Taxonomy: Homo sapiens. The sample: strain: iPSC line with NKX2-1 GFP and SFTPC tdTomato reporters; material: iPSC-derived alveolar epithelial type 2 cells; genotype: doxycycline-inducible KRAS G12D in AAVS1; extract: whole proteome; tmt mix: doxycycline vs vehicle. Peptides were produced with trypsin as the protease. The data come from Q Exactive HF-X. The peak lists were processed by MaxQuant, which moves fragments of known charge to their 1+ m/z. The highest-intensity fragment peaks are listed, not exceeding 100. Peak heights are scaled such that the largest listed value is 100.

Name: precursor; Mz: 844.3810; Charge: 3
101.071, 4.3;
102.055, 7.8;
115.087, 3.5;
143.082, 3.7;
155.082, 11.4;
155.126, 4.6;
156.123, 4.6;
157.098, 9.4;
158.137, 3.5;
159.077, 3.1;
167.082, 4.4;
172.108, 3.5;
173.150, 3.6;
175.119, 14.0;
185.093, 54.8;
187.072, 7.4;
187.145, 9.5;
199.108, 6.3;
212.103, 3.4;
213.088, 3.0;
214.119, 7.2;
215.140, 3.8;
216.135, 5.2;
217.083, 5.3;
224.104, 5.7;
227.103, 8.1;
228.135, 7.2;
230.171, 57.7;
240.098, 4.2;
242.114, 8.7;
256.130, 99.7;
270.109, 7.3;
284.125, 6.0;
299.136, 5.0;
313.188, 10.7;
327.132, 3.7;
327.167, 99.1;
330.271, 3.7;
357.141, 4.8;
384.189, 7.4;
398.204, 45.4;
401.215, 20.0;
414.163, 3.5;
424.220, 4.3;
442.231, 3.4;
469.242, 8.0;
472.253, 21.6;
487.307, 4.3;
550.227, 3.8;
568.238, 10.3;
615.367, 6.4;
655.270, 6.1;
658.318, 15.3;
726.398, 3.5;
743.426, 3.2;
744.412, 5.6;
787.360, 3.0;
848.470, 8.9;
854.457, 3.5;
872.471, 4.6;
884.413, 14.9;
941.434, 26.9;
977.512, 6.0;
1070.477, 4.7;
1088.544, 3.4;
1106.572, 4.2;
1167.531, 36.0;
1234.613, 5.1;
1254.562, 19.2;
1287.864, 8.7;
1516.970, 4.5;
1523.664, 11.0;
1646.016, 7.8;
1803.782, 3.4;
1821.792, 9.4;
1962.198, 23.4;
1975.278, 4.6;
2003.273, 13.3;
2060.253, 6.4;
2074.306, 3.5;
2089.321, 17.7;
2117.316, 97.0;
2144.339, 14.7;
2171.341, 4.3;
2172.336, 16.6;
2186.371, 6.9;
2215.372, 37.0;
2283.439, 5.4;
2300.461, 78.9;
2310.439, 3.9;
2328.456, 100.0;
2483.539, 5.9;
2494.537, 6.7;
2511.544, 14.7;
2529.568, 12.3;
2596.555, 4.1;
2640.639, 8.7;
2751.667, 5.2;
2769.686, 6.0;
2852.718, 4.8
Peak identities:
* 175.12 = y1
* 401.22 = y3
* 472.25 = y4
* 658.32 = y6
* 787.36 = y7
* 884.41 = y8
* 941.43 = y9
* 1070.48 = y10
* 1167.53 = y11
* 1254.56 = y12
* 1523.66 = y15
* 1821.79 = y19
* 185.09 = b2
* 256.13 = b3
* 327.17 = b4
* 398.20 = b5
* 469.24 = b6
* 384.19 = y3-NH3
* 1803.78 = y19-H2O
* 167.08 = b2-H2O
* 157.10 = a2
* 228.14 = a3
* 212.10 = int(GPG)
* 214.12 = int(AAA)
* 224.10 = int(GPS-H2O)
* 242.11 = int(GPS)
* 270.11 = int(PGD)
* 284.13 = int(PEG)
* 299.14 = int(PGSG)
* 327.13 = int(GPGD)
* 357.14 = int(PGDS)
* 102.06 = immonium E
Peptide call: (+42.01)-AAAAAAGPSPGSGPGDSPEGPEGEAPER, 99%
Mods: acetylation on the N-terminus; Molecular formula: C104H159N31O43; Intensity explained: 43%; Bonds covered: 17 of 27; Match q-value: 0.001; Protein: Vacuolar protein sorting-associated protein 51 homolog (VPS51, Q9UID3); Taxon: Homo sapiens